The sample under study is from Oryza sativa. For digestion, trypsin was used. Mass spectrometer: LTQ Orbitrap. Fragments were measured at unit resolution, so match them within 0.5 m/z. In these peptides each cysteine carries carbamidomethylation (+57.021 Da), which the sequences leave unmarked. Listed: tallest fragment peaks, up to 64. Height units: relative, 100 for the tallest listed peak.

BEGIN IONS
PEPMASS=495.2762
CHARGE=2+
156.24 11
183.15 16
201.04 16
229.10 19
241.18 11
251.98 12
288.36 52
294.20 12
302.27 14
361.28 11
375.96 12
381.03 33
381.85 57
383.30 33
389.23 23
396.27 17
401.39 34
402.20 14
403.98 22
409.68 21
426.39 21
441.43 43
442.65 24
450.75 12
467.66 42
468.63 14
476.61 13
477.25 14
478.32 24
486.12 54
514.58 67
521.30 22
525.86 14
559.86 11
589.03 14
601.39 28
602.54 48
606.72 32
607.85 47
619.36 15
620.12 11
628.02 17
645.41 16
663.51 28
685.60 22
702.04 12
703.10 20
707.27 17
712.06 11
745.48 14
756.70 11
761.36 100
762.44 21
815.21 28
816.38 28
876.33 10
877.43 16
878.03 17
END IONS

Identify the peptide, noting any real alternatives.
LDCSLLLR
Probability: 99%

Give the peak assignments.
b2 (229.10); y2 (288.36); a3 (361.28); y3-H2O (383.30); b3 (389.23); y3 (401.39); precursor-H2O++ (486.12); y4 (514.58); y5 (601.39); y6 (761.36); y6 M+1 (762.44)

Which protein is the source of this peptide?
Probable RNA-dependent RNA polymerase SHL2 (SHL2, Q8LHH9), residues 232 to 239 (other genes whose proteins hold it: 1).

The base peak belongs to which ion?
That peak, m/z 761.36, is y6: the last 6 residues (CSLLLR), charge 1+.

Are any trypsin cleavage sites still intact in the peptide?
Missed sites: 0.

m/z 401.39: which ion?
The peak at m/z 401.39 is assigned to y3, which represents the last 3 residues (LLR), charge 1+.